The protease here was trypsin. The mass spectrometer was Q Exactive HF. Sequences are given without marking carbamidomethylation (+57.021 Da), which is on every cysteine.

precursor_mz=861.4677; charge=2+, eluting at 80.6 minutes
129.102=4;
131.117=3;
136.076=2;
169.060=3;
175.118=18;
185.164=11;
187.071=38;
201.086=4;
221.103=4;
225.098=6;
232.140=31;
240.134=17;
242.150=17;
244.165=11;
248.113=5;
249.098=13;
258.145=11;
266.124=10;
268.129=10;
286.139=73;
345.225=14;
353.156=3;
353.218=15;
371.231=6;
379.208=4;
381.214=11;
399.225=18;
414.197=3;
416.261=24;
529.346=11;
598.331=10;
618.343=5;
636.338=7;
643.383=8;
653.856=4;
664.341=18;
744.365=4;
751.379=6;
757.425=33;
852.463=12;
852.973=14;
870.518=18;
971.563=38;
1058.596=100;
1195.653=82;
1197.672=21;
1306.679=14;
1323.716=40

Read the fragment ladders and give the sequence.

Precursor at m/z 861.4677 and 2+, hence neutral mass 1720.921 Da.

y series read C-terminus first; origin at water plus a proton (19.018):
y1 175.118: +156.100 = R
y2 232.140: +57.022 = G
y3 345.225: +113.085 = L/I
y4 416.261: +71.036 = A
y5 529.346: +113.085 = L/I
y6 643.383: +114.037 = N
y7 757.425: +114.042 = N
y8 870.518: +113.093 = L/I
y9 971.563: +101.045 = T
y10 1058.596: +87.033 = S
y11 1195.653: +137.057 = H
y12 1323.716: +128.063 = Q
Going from the last y ion to the whole peptide (MH+): 398.21 = a gap that this step does not resolve

b series read N-terminus first; origin at a proton (1.007):
b 187.071: +186.064 = perhaps W, or A + D, or E + G (order unknown)
b 286.139: +99.068 = V
b 399.225: +113.086 = L/I
b 664.341: +265.116 = perhaps H + Q (order unknown)
b 751.379: +87.038 = S
b 1306.679: +555.300 = a gap that this step does not resolve

So far the sequence reads (186.064 Da)VLQHSTLNNLALGR, with masses in place of the unread parts. Leu and Ile weigh the same, so both are written L.

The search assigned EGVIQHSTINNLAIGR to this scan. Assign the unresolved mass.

- EG: calculated 186.064, observed 186.064
Peptide mass: 1720.922 Da (calculated).

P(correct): 0.99
Ions assigned: 169.06 -> b2-H2O+, 175.12 -> y1+, 187.07 -> b2+, 225.10 -> int(HS), 232.14 -> y2+, 242.15 -> int(IQ), 258.15 -> a3+, 266.12 -> int(QH), 268.13 -> b3-H2O+, 286.14 -> b3+, 345.23 -> y3+, 353.16 -> int(QHS), 371.23 -> a4+, 379.21 -> int(IQH), 381.21 -> b4-H2O+, 399.23 -> b4+, 416.26 -> y4+, 529.35 -> y5+, 598.33 -> y11++, 643.38 -> y6+, 653.86 -> y12-NH3++, 664.34 -> b6+, 751.38 -> b7+, 757.43 -> y7+, 852.46 -> precursor-H2O++, 870.52 -> y8+, 971.56 -> y9+, 1058.60 -> y10+, 1195.65 -> y11+, 1306.68 -> b12+, 1323.72 -> y12+